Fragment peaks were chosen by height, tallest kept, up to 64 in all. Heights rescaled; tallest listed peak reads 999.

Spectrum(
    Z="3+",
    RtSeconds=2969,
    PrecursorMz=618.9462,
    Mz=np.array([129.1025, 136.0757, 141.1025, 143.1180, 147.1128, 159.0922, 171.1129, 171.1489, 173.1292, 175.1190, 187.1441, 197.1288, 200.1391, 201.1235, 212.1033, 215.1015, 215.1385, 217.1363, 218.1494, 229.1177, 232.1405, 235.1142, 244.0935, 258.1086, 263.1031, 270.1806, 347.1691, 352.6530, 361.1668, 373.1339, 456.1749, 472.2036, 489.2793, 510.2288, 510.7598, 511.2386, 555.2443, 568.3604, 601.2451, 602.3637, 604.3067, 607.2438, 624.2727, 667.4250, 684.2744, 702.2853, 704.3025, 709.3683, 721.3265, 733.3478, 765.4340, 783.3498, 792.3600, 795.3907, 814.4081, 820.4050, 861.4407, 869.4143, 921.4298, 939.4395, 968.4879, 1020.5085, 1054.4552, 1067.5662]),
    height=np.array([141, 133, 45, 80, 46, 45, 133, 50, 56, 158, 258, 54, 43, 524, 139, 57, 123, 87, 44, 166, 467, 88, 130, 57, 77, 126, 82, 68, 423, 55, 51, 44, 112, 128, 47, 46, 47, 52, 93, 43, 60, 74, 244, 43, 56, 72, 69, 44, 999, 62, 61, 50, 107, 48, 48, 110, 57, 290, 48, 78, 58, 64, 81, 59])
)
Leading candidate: DIDQETVDFAPNYDGR
Certainty: 90%
PTMs: none
Monoisotopic mass: 1853.8068 Da
Precursor error: +5.4 ppm
Explained intensity: 61%
Backbone bonds with an ion: 12 of 15
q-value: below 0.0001
Protein: DNA gyrase subunit A (gyrA, Q0RUP1)
Protein positions: 142-157
Organism: Frankia alni
Precursor neutral mass: 1853.817 Da
Residues the ladder does not order: D1-I2, D3-Q4, T6-V7
Fragment matches: Y immonium 136.0757 | y1 175.1190 | a2 201.1235 | PN internal 212.1033 | VD internal 215.1015 | b2 229.1177 | y2 232.1405 | DQ internal 244.0935 | QE internal 258.1086 | DF internal 263.1031 | y3 347.1691 | y6-NH3++ 352.6530 | y6++ 361.1668 | DQE internal 373.1339 | b4 472.2036 | y4 510.2288 | b5 601.2451 | y5-NH3 607.2438 | y5 624.2727 | y6-NH3 704.3025 | y6 721.3265 | b7-H2O 783.3498 | y7 792.3600 | y8-H2O 921.4298 | y8 939.4395 | y9 1054.4552

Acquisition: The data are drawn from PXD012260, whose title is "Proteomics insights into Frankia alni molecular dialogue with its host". Sample source (organism): Frankia alni ACN14a. Recorded for this sample: strain: ACN14a. Digestion protease: trypsin. The mass spectrometer used for acquisition was Q Exactive.